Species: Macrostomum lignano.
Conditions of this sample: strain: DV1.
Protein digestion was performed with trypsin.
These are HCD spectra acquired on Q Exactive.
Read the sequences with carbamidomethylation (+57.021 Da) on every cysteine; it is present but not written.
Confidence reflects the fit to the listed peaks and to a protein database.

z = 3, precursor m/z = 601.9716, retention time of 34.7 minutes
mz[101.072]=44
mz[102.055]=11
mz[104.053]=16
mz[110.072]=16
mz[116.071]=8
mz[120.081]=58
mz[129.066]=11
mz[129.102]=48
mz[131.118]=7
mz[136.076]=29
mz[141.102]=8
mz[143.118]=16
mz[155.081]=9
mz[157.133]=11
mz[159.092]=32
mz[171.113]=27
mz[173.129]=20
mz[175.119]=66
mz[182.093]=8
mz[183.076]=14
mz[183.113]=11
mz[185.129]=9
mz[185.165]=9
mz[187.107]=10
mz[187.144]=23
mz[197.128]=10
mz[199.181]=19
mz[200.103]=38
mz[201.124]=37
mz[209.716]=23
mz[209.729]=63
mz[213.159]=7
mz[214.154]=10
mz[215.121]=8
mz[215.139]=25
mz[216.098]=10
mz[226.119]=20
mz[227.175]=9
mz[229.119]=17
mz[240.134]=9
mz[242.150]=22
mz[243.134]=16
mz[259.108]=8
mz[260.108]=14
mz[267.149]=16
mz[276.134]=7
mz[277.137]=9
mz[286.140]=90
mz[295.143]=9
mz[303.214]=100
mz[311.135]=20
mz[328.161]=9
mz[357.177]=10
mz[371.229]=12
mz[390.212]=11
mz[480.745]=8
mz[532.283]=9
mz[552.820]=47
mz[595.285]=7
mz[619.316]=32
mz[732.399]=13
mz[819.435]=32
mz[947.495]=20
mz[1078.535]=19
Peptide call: LGDLQAQMQSLSNDKR, confident, 99%
Formula: C73H126N24O27S | Error: -0.8 ppm | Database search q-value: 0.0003 | Measured neutral mass: 1802.893 Da
Marked peaks: 175.12: y1 +R | 303.21: y2 +K | 532.28: y4 +ND | 619.32: y5 +S | 732.40: y6 +L | 819.44: y7 +S | 947.50: y8 +Q | 1078.54: y9 +M | 171.11: b2 +LG | 286.14: b3 +D | 595.29: y10-NH3²⁺ | 143.12: a2 | 328.16: internal QAQ | 357.18: internal DLQ | 101.07: imm Q | 104.05: imm M